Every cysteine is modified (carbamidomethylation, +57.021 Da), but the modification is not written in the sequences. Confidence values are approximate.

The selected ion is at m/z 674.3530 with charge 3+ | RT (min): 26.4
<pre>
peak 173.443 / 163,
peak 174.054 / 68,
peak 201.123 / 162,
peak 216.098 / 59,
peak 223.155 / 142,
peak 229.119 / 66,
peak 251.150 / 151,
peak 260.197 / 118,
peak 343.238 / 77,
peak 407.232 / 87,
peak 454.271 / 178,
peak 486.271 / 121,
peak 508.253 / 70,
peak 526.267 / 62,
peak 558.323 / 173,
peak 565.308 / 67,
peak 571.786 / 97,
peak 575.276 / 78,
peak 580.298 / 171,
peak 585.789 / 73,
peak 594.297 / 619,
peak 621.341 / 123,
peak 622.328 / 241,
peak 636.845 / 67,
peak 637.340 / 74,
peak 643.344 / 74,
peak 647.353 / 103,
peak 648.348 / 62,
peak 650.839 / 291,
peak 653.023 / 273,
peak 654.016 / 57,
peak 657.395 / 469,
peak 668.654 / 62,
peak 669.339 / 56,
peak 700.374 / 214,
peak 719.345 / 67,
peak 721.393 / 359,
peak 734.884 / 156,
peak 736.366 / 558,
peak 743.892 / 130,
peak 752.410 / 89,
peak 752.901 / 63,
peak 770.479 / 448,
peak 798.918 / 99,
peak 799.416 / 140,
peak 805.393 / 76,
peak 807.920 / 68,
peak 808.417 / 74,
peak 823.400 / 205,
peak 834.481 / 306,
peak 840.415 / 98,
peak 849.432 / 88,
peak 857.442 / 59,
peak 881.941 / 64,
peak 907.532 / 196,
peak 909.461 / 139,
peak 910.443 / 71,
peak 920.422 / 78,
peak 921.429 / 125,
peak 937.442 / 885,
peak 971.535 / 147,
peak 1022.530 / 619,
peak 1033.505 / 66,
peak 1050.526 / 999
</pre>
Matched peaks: internal SL at 201.123, internal SQ at 216.098, internal LH-CO at 223.155, internal LD at 229.119, internal LH at 251.150, y2 at 260.197, y3-CH4SO at 343.238, y3 at 407.232, y8-CH4SO++ at 454.271, y8++ at 486.271, b4 at 508.253, b10-NH3++ at 585.789, b10++ at 594.297, b5 at 621.341, y5 at 622.328, y11++ at 643.344, b11++ at 650.839, precursor-CH4SO+++ at 653.023, y6-CH4SO at 657.395, b12++ at 700.374, b6-NH3 at 719.345, y6 at 721.393, b13-H2O++ at 734.884, b6 at 736.366, b13++ at 743.892, y7-CH4SO at 770.479, b14-H2O++ at 798.918, b14-NH3++ at 799.416, b7-H2O at 805.393, b14++ at 807.920, b14++ iso1 at 808.417, b7 at 823.400, y7 at 834.481, b8-NH3 at 920.422, b8 at 937.442, y8 at 971.535, a9 at 1022.530, b9-NH3 at 1033.505, b9 at 1050.526
Shortlist: {"RYTSLDSNLHIVSQM[Oxidation]LK": 0.99}
Formula: C87H145N25O28S
Explained intensity: 79%
Cleavages seen: 12 of 16
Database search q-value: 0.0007
Protein match: N-acetyl sugar amidotransferase (HMPREF0397_1941, D5RFF6)
Neutral mass: 2020.037 Da

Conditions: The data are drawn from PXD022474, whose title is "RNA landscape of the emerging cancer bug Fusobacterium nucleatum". Sampled organism(s): Fusobacterium nucleatum subsp. nucleatum ATCC 23726. Conditions of this sample: strain: ATCC 23726. The sample was digested using trypsin. The spectra come from Orbitrap Fusion, and fragmentation was by HCD.